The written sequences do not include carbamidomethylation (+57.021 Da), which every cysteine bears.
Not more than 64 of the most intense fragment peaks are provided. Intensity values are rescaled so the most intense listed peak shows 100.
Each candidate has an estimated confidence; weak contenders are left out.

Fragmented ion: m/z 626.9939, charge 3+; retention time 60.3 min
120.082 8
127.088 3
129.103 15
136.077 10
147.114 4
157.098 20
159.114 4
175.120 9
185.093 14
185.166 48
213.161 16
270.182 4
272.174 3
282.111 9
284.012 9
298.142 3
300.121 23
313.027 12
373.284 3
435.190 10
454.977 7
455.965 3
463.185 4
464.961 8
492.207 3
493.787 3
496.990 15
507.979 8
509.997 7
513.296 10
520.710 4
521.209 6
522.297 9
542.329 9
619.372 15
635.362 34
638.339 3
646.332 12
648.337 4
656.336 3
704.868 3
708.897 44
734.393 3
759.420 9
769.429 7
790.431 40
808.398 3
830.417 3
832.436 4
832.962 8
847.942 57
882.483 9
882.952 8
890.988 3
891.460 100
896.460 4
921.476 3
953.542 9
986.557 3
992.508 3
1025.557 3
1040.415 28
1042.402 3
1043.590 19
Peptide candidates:
- PSDYFGEIALLMNRPR (confidence 99%)
PTMs: none; Chemical formula: C84H131N23O24S; Calculated mass: 1877.9458 Da; Intensity explained: 54%; Backbone bonds with an ion: 8 of 15; Taxon: Homo sapiens; Measured neutral mass: 1877.960 Da
Annotated peaks:
120.082 8 imm. F
127.088 3 none
129.103 15 none
136.077 10 imm. Y
147.114 4 none
157.098 20 a2
159.114 4 none
175.120 9 y1
185.093 14 b2
185.166 48 none
213.161 16 none
270.182 4 none
272.174 3 y2
282.111 9 b3-18
284.012 9 none
298.142 3 none
300.121 23 b3
313.027 12 none
373.284 3 none
435.190 10 a4
454.977 7 none
455.965 3 none
463.185 4 b4
464.961 8 none
492.207 3 none
493.787 3 none
496.990 15 none
507.979 8 none
509.997 7 none
513.296 10 none
520.710 4 none
521.209 6 none
522.297 9 none
542.329 9 y9^2
619.372 15 none
635.362 34 y11^2
638.339 3 none
646.332 12 none
648.337 4 none
656.336 3 y5-17
704.868 3 none
708.897 44 y12^2
734.393 3 none
759.420 9 none
769.429 7 none
790.431 40 y13^2
808.398 3 none
830.417 3 none
832.436 4 none
832.962 8 none
847.942 57 y14^2
882.483 9 none
882.952 8 y15-17^2
890.988 3 none
891.460 100 y15^2
896.460 4 none
921.476 3 none
953.542 9 y8-17
986.557 3 none
992.508 3 none
1025.557 3 none
1040.415 28 none
1042.402 3 none
1043.590 19 none

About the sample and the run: The biological material was derived from Homo sapiens. The spectra were recorded with HCD fragmentation.